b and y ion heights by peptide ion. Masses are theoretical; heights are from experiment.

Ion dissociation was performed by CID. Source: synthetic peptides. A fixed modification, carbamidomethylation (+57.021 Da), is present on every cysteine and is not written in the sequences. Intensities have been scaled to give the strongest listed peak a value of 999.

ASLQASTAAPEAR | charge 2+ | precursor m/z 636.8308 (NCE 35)
246.156	46	y2
272.160	12	b3
358.190	4	y7^2
375.199	9	y3
400.219	65	b4
437.225	2	y9^2
471.256	112	b5
472.251	999	y4
501.254	49	y10^2
543.289	559	y5
557.796	166	y11^2
558.288	166	b6
601.312	9	y12^2
614.326	333	y6
659.336	83	b7
715.373	172	y7
730.373	277	b8
801.410	527	b9
802.405	444	y8
873.442	202	y9
898.463	10	b10
1001.501	33	y10
1027.505	24	b11
1098.543	26	b12

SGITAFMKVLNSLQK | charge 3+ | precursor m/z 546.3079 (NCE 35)
194.631	1	y3^2
238.147	1	y4^2
258.145	102	b3
275.171	5	y2
295.169	4	y5^2
351.711	13	y6^2
359.193	70	b4
388.255	9	y3
401.245	15	y7^2
418.720	26	b8^2
430.230	70	b5
468.255	35	b9^2
475.287	31	y4
524.797	59	b10^2
530.813	49	y9^2
577.298	18	b6
581.818	4	b11^2
589.330	129	y5
604.347	222	y10^2
625.334	8	b12^2
639.866	241	y11^2
681.876	40	b13^2
690.389	999	y12^2
702.414	83	y6
708.339	20	b7
745.905	9	b14^2
746.931	399	y13^2
775.442	100	y14^2
801.483	40	y7
836.433	22	b8
929.578	3	y8
935.502	32	b9
1048.586	6	b10
1060.618	1	y9
1162.629	1	b11
1207.687	1	y10
1362.745	1	b13

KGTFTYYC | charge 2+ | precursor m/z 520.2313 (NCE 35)
179.048	359	y1
186.124	7	b2
268.147	1	b5^2
287.171	13	b3
342.112	528	y2
349.679	4	b6^2
431.211	23	b7^2
434.240	103	b4
505.175	157	y3
535.287	120	b5
606.223	101	y4
698.351	466	b6
753.291	23	y5
854.339	6	y6
861.414	999	b7
911.360	1	y7

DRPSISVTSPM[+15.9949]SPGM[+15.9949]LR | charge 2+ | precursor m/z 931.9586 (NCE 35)
272.135	25	b2
288.203	5	y2
369.188	6	b3
428.730	7	b8^2
435.238	2	y3
456.220	4	b4
472.246	5	b9^2
492.260	2	y4
504.236	2	y9^2
554.760	6	y10^2
569.304	9	b5
589.313	39	y5
594.290	7	b11^2
604.294	4	y11^2
656.336	15	b6
676.345	15	y6
686.332	8	b13^2
704.352	9	y13^2
747.868	6	y14^2
755.405	28	b7
788.361	18	b15^2
796.395	22	y15^2
823.380	17	y7
844.903	47	b16^2
856.452	87	b8
874.445	999	y16^2
920.433	46	y8
943.484	33	b9
1007.465	22	y9
1108.513	25	y10
1187.573	16	b11
1207.581	9	y11
1274.604	20	b12
1294.613	23	y12
1371.657	2	b13
1407.697	7	y13
1428.679	1	b14
1494.729	3	y14
1575.714	9	b15
1591.782	72	y15
1688.798	17	b16

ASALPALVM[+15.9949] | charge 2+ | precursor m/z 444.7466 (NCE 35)
159.076	10	b2
166.053	97	y1
230.114	78	b3
265.122	268	y2
343.198	395	b4
378.206	83	y3
449.243	8	y4
511.287	60	b6
546.296	999	y5
624.372	318	b7
659.380	33	y6
723.440	158	b8
730.417	26	y7
817.449	1	y8

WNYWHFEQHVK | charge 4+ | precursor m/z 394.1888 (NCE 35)
147.113	29	y1
171.104	21	y4^3
192.124	10	y3^2
214.119	8	y5^3
246.181	29	y2
256.153	59	y4^2
263.141	27	y6^3
301.130	24	b2
308.828	57	y7^3
320.674	9	y5^2
370.854	93	y8^3
383.240	999	y3
394.169	4	b5^2
394.208	4	y6^2
425.209	186	y9^3
443.525	30	b9^3
463.223	364	y10^3
464.193	43	b3
467.703	24	b6^2
511.299	40	y4
532.225	30	b7^2
555.778	212	y8^2
596.254	13	b8^2
637.309	33	y9^2
640.341	36	y5
650.272	8	b4
664.783	2	b9^2
694.331	1	y10^2
714.318	3	b10^2
787.331	6	b5
787.410	6	y6
924.469	1	y7
1191.501	1	b8